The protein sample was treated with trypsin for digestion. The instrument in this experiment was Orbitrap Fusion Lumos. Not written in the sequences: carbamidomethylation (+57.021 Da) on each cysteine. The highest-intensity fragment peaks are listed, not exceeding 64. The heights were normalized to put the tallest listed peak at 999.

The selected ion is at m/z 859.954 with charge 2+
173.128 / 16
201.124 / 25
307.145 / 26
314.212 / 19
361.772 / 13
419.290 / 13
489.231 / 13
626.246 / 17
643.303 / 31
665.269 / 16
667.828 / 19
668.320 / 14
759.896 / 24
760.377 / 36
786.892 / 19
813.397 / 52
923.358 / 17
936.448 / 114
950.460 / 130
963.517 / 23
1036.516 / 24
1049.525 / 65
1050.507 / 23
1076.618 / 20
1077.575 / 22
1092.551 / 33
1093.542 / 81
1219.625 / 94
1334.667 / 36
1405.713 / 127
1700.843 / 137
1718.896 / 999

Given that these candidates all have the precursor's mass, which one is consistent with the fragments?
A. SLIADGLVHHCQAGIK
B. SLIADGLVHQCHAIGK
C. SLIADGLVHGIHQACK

Option: C; peptide: SLIADGLVHGIHQACK. Ion types: b and y; matched: 11 for A, 11 for B and 15 for C.

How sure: high
Peak assignments: 307.145 = y2, 643.303 = y5, 813.397 = y7, 950.460 = y8, 1049.525 = y9, 1219.625 = y11, 1334.667 = y12, 667.828 = y12(2+), 1405.713 = y13, 759.896 = y14(2+), 201.124 = b2, 314.212 = b3, 963.517 = b10, 1076.618 = b11, 786.892 = b15(2+), 173.128 = a2, 1718.896 = prec